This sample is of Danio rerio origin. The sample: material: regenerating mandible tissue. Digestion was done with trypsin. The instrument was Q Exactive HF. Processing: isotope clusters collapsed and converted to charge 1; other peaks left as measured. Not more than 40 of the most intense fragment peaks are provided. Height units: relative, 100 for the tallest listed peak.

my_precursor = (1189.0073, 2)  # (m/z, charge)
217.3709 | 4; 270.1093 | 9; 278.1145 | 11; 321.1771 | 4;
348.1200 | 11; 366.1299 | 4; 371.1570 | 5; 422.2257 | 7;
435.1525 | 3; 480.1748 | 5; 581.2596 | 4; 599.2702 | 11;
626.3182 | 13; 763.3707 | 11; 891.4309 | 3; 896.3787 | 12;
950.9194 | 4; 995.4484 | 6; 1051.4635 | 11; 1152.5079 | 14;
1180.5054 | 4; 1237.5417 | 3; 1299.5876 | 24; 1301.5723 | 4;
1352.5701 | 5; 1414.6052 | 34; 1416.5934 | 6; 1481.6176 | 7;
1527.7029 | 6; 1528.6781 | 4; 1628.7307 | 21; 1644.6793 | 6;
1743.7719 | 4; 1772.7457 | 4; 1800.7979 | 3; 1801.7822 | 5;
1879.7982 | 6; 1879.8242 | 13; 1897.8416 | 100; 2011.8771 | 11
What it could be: {"DSYNPGDTIDFTC[+57.0215]QHGFTSSK": "99%"}
Molecular formula: C101H145N27O38S
Precursor mass error: +1.5 ppm
Intensity explained: 81%
Cleavages seen: 15 of 20
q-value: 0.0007
Protein: Complement factor H like 4 precursor (cfhl4, E2FHP8)
Residues: 51-71
Measured neutral mass: 2376.000 Da
Interpreted peaks:
int. PGD 270.1093
int. YN 278.1145
y3 321.1771
b3-H2O 348.1200
b3 366.1299
int. PGDT 371.1570
y4 422.2257
b4 480.1748
int. PGDTID 599.2702
y6 626.3182
y7 763.3707
y8 891.4309
y9 1051.4635
y10 1152.5079
precursor-NH3²⁺ 1180.5054
y11 1299.5876
y12 1414.6052
y13 1527.7029
y14 1628.7307
y15 1743.7719
y16 1800.7979
y17-H2O 1879.8242
y17 1897.8416
y18 2011.8771